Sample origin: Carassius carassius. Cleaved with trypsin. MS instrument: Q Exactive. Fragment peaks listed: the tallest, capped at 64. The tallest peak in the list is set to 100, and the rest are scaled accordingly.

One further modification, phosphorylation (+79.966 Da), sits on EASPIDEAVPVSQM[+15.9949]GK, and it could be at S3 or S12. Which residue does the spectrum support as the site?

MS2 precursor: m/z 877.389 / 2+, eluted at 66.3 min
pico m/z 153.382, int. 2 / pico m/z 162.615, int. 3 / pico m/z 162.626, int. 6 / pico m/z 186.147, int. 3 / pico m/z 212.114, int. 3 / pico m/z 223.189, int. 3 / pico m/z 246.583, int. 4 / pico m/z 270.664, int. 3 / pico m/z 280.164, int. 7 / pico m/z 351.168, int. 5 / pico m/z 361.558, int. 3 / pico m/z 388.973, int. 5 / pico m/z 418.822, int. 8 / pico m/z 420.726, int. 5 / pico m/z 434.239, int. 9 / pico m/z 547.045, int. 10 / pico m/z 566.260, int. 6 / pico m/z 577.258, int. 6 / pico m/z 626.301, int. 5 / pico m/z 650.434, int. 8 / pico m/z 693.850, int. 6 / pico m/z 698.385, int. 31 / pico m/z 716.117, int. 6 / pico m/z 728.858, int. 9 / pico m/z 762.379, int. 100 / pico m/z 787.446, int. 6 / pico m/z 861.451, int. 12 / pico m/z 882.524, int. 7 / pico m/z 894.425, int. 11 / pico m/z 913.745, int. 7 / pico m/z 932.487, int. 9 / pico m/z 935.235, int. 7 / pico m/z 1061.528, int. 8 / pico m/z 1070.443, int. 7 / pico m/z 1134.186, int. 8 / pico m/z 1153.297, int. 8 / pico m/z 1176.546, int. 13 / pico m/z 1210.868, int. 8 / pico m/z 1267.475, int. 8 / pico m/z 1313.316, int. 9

S3 fits y7 at 762.379, y8 at 861.451 and y11 at 1176.546; the alternative, S12, fails to. site: S3 | peptide: EAS[+79.9663]PIDEAVPVSQM[+15.9949]GK.

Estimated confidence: very strong, 99%
Peak assignments: 351.168 y3, 566.260 y5, 693.850 y13^2, 698.385 y7-CH4SO, 762.379 y7, 861.451 y8, 894.425 b9-H3PO4, 932.487 y9, 1061.528 y10, 1176.546 y11